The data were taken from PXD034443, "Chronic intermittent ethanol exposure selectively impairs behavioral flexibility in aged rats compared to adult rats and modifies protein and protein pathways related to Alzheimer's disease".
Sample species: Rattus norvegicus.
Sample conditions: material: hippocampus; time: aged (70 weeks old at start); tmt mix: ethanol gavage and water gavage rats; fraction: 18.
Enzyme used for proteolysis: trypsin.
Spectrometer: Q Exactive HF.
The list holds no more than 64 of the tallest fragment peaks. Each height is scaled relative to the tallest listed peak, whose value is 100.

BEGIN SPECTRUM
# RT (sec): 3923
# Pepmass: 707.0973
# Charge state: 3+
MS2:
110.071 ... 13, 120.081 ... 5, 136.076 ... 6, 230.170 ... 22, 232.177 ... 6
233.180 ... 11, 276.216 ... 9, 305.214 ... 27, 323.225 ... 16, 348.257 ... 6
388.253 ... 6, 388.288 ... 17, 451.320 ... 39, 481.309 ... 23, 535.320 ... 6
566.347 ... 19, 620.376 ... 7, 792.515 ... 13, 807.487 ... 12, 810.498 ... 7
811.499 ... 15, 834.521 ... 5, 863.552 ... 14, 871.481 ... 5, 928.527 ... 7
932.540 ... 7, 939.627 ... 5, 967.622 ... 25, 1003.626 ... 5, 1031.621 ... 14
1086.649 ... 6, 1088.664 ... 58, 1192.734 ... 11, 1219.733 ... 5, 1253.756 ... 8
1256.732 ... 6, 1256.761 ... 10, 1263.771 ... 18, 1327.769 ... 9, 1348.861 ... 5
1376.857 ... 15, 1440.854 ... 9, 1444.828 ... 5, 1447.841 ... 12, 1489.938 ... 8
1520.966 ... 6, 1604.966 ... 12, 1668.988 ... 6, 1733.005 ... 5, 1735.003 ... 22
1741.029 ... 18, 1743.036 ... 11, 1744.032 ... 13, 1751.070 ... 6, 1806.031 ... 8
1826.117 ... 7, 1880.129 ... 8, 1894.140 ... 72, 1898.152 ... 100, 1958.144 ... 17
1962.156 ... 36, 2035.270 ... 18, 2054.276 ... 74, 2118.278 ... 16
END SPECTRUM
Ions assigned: y1 451.320, y2 566.347, y4 792.515, y5 863.552, y7 1088.664, y8 1520.966, y9^2 834.521, b3 1031.621, b5 1256.732, b6 1327.769, b7 1440.854, y4-17^2 388.253, b2-64 535.320, b3-64 967.622, b5-64 1192.734, b6-64 1263.771, b7-64 1376.857, b8-64 1489.938, b9-64 1604.966, a3 1003.626, imm(F) 120.081, cleaved tag 305.214
Match: (+304.21)-M(+15.99)FK(+304.21)PQALLDK(+304.21)
Confidence in the match: high, 99%
Also possible: -
Modified residues: a TMTpro tag on the N-terminus, oxidation on M1, a TMTpro tag on K3 and a TMTpro tag on K10 | Calculated mass: 2118.2693 Da | Precursor mass error: +0.4 ppm | Bond coverage: 8 of 9 | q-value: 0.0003 | From protein: FERM domain containing kindlin 2 (Fermt2, A0A8I6G699) | Protein positions: 483-492 | Measured neutral mass: 2118.270 Da | Residues whose order the peaks leave open: P4-Q5